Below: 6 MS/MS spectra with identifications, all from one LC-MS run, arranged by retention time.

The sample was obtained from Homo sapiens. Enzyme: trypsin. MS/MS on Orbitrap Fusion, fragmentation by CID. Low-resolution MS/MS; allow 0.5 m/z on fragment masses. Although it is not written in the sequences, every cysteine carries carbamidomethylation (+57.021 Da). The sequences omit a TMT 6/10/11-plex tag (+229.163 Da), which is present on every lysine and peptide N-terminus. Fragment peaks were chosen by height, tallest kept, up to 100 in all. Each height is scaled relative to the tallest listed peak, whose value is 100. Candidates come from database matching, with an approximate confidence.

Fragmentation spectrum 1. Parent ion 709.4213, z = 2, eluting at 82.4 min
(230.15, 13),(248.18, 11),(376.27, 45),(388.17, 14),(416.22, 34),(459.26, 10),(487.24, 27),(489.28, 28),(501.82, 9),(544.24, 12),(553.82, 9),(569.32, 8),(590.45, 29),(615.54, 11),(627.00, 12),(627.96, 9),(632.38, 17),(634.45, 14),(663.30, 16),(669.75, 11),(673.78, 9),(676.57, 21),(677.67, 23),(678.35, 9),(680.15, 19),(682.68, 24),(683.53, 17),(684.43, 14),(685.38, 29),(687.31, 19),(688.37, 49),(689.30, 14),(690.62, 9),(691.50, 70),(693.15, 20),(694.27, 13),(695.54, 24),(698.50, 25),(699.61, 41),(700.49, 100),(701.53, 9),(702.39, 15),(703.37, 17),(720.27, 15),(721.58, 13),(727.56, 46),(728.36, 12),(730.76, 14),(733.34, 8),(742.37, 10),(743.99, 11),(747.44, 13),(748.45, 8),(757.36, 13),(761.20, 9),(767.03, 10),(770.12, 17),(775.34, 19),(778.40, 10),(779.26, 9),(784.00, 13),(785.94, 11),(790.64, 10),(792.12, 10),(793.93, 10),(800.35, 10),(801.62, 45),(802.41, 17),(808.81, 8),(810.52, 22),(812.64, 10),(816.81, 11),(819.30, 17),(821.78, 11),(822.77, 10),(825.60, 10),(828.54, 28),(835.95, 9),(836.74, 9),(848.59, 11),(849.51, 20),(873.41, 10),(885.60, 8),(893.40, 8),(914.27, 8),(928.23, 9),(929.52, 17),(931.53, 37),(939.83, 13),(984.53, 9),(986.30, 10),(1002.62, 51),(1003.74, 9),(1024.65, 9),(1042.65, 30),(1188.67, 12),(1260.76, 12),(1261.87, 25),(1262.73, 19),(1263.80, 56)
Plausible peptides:
1) WAGFHTIK (confident, 99%)
Modified residues: only the fixed ones
Precursor mass error: -0.2 ppm
Bond coverage: 7 of 7
Fragment assignments: 700.49 is p-H2O 2+, 691.50 is b4, 1002.62 is y7, 727.56 is y4, 376.27 is y1, 931.53 is y6, 416.22 is b1, 1042.65 is b7, 590.45 is y3, 489.28 is y2, 828.54 is b5, 487.24 is b2, 810.52 is b5-H2O, 929.52 is b6, 388.17 is a1, 544.24 is b3, 728.36 is y4 13C, 459.26 is a2, 1024.65 is b7-H2O, 1003.74 is y7 13C

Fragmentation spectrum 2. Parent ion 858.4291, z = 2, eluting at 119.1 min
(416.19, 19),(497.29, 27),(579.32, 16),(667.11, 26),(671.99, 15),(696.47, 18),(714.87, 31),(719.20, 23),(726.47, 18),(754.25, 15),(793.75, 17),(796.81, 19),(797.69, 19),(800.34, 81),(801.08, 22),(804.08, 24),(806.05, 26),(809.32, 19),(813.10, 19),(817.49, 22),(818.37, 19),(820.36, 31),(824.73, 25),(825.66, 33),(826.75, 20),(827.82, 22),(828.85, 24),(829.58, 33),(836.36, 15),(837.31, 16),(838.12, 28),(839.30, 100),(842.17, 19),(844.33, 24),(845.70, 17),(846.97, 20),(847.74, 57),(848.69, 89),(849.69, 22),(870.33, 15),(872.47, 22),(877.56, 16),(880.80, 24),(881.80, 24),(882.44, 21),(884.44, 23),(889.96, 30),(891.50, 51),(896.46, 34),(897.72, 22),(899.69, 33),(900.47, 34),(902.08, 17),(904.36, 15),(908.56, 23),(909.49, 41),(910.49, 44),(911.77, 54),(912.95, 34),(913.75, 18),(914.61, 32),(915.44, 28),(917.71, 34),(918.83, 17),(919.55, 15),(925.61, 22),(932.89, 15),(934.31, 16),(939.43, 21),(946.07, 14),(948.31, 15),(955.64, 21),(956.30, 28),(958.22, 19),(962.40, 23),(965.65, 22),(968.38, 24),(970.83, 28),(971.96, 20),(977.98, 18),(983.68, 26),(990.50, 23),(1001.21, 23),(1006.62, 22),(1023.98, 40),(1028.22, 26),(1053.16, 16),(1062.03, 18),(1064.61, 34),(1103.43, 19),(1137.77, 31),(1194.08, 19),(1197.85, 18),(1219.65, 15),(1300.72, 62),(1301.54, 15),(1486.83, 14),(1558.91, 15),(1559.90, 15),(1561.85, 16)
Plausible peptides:
1) WYFVASVGQCNR (probable, 90%)
Modified residues: only the fixed ones
Precursor mass error: -0.9 ppm
Bond coverage: 6 of 11
Fragment assignments: 1300.72 is y11, 891.50 is y8, 896.46 is b5, 1064.61 is b7-H2O, 825.66 is b4, 820.36 is y7, 1137.77 is y10, 983.68 is b6, 990.50 is y9, 965.65 is b6-H2O, 826.75 is b4 13C, 416.19 is b1, 726.47 is b3, 579.32 is b2, 1301.54 is y11 13C

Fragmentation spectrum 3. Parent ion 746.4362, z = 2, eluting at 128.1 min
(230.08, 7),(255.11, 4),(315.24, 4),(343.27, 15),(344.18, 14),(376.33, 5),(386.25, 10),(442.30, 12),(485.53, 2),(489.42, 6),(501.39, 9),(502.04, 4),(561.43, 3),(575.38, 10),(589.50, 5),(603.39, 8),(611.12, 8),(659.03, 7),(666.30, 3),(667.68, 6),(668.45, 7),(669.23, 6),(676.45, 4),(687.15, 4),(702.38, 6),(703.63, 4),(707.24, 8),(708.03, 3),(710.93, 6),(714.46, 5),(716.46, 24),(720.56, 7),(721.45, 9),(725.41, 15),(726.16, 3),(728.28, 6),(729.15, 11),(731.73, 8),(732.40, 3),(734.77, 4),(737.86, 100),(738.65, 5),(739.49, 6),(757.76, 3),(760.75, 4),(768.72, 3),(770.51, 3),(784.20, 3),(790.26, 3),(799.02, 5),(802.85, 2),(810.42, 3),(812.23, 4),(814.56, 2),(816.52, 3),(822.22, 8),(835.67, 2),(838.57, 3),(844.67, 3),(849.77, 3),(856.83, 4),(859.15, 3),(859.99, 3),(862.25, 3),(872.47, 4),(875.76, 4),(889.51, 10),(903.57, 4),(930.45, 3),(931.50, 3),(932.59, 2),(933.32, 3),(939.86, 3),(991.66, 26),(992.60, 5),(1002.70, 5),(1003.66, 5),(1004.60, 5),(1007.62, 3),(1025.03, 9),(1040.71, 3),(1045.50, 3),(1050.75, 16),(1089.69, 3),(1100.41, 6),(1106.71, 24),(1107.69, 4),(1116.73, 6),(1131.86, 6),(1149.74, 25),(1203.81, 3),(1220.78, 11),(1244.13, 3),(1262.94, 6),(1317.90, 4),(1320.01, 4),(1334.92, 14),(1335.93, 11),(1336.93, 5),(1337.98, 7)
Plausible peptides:
1) RDFLQLFAPR (confident, 99%)
Modified residues: only the fixed ones
Precursor mass error: +1.2 ppm
Bond coverage: 8 of 9
Fragment assignments: 737.86 is p-H2O 2+, 991.66 is y8, 1149.74 is b7, 1106.71 is y9, 343.27 is y3, 1220.78 is b8, 386.25 is b1, 889.51 is b5, 575.38 is b7 2+, 501.39 is b2, 603.39 is y5, 992.60 is y8 13C, 1002.70 is b6, 714.46 is y6-NH3, 872.47 is b5-NH3, 1317.90 is b9, 1107.69 is y9 13C, 1089.69 is y9-NH3, 1203.81 is b8-NH3, 844.67 is y7

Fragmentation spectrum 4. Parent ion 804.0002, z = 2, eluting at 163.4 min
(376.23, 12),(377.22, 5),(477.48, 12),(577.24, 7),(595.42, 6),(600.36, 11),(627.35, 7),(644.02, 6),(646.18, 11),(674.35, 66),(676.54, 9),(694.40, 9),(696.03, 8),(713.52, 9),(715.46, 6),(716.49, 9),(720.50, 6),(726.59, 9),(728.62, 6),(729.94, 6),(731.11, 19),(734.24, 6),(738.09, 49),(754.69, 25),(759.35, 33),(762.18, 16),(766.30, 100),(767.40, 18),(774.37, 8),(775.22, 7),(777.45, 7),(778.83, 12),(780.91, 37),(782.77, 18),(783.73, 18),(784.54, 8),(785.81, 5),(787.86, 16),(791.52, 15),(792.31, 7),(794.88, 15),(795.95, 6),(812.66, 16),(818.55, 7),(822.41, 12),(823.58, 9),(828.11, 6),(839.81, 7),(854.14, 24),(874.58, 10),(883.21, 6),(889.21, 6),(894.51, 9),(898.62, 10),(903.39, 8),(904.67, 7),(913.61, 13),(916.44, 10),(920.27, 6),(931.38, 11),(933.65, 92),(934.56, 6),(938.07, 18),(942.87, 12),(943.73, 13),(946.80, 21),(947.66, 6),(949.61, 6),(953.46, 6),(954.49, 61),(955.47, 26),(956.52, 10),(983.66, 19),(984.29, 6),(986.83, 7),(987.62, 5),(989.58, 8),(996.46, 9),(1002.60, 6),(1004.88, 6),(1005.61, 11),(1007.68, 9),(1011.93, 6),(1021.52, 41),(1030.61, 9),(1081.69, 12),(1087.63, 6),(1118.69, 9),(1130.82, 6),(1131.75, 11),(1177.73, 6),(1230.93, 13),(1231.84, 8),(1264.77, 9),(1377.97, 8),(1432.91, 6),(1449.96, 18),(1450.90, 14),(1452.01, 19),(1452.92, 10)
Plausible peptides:
1) LSVALAFVGGSK (probable, 90%)
Modified residues: only the fixed ones
Precursor mass error: -0.1 ppm
Bond coverage: 8 of 11
Fragment assignments: 794.88 is p-H2O 2+, 913.61 is b7-H2O, 376.23 is y1, 600.36 is b4, 931.38 is b7, 676.54 is y5, 894.51 is y7, 1264.77 is y11, 1030.61 is b8, 1007.68 is y8, 713.52 is b5, 989.58 is y8-H2O, 577.24 is y4, 1087.63 is b9, 1177.73 is y10

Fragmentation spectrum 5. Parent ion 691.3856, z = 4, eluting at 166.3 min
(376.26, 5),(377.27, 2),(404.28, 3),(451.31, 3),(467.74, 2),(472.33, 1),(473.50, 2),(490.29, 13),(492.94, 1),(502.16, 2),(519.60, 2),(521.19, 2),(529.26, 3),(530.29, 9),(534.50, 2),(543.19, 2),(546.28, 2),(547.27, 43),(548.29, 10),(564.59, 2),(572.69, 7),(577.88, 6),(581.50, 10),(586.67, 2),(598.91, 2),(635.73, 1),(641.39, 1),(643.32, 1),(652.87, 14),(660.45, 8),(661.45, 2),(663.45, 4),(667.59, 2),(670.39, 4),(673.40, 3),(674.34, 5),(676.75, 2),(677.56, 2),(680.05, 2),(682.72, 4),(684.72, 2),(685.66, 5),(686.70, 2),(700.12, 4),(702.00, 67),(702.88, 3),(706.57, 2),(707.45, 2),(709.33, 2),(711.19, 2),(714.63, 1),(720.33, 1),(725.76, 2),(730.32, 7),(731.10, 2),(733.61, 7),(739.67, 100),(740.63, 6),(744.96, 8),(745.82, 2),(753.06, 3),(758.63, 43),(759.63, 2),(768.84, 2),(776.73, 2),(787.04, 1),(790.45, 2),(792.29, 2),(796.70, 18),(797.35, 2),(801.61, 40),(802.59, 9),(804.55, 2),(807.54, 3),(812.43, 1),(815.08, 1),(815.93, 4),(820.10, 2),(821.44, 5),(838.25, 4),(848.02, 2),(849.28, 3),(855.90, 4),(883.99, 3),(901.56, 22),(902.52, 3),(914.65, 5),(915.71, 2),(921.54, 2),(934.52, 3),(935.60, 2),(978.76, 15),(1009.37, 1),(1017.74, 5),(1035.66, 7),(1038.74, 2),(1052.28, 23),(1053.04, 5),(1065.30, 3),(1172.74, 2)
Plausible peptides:
1) RFLVHDSFWALPEQFLGNK (confident, 99%)
Modified residues: only the fixed ones
Precursor mass error: +0.8 ppm
Bond coverage: 8 of 18
Fragment assignments: 739.67 is b16 3+, 702.00 is b15 3+, 547.27 is y3, 758.63 is b17 3+, 801.61 is b11 2+, 1052.28 is b15 2+, 796.70 is b18 3+, 978.76 is b14 2+, 652.87 is b14 3+, 490.29 is y2, 581.50 is y8 2+, 548.29 is y3 13C, 530.29 is y3-NH3, 660.45 is y4, 744.96 is b10 2+, 376.26 is y1, 914.65 is b13 2+, 807.54 is y5, 661.45 is y4 13C

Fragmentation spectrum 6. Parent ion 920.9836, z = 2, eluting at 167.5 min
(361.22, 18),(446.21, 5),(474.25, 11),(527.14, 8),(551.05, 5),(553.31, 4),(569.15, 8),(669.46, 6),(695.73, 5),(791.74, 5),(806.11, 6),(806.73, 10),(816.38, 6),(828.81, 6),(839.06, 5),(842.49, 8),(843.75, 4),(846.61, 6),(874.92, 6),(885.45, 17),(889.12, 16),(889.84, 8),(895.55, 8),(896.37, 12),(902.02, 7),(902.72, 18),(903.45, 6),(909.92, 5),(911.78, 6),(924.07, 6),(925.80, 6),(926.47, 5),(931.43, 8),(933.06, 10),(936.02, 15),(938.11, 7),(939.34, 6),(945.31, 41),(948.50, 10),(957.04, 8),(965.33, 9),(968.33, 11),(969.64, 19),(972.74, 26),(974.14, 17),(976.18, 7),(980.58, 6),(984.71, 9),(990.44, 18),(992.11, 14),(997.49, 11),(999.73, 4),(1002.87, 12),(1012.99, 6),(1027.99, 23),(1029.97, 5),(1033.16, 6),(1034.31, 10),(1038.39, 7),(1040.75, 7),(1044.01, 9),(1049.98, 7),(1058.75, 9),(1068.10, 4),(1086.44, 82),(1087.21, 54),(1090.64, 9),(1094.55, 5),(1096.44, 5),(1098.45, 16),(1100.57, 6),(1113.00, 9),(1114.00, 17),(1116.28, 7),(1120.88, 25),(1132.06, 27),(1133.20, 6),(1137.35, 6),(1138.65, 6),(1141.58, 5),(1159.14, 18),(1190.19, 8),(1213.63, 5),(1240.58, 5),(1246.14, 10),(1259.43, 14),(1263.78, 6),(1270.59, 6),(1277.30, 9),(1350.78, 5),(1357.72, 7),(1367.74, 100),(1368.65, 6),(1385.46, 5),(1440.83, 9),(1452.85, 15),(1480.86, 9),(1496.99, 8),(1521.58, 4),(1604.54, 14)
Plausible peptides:
1) MLPGPLMMYQFQR (probable, 90%)
Modified residues: only the fixed ones
Precursor mass error: +6.8 ppm
Bond coverage: 7 of 12
Fragment assignments: 1367.74 is y11, 969.64 is b7, 361.22 is b1, 474.25 is b2, 1480.86 is y12, 1270.59 is y10, 1100.57 is b8, 1263.78 is b9, 1368.65 is y11 13C, 446.21 is a2, 1350.78 is y11-NH3, 1213.63 is y9, 553.31 is b3-H2O